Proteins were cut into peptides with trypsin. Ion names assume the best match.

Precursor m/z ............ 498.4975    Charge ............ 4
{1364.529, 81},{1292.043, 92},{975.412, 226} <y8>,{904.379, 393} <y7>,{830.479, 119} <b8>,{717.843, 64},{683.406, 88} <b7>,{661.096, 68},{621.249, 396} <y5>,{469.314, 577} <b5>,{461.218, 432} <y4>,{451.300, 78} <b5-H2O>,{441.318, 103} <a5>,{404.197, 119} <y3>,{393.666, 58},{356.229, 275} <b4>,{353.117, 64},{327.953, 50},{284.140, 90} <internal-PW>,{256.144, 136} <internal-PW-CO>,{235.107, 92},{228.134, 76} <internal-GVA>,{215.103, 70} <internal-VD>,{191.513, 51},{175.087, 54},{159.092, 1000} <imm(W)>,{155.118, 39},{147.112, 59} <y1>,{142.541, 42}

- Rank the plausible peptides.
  {"KGVALVDFWAPWC(cam)GPC(cam)K": "confident, 99%"}